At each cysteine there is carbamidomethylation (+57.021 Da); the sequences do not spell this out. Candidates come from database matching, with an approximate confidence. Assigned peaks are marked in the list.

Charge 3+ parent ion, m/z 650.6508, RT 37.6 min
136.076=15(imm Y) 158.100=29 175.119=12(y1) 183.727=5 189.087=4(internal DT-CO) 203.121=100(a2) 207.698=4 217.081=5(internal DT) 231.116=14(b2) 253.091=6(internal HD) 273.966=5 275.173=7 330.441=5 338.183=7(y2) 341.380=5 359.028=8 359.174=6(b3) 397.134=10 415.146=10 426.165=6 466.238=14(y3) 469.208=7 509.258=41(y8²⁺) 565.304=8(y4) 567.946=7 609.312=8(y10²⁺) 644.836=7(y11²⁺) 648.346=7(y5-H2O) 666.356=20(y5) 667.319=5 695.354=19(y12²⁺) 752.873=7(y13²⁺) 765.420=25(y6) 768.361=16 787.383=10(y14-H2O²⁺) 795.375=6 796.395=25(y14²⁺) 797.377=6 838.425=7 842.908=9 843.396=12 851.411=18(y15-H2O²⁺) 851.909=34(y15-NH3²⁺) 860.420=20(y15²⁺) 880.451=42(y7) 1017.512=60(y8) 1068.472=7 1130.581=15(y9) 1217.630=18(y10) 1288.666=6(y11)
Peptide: MVQSDTASIHDVTVQYR
Match confidence: very strong
PTMs: none
Molecular formula: C82H132N24O29S
Theoretical neutral mass: 1948.9313 Da
Error: -0.4 ppm
Share of listed intensity explained: 76%
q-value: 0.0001
Measured neutral mass: 1948.931 Da
Residues whose order the peaks leave open: M1-V2

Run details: Taxon: Aspergillus brasiliensis CBS 101740. Sample conditions: strain: CBS 101740; material: conidia; treatment: pulsed light; dose: 1.24 J/cm2. Digested with trypsin. Measured on Q Exactive HF.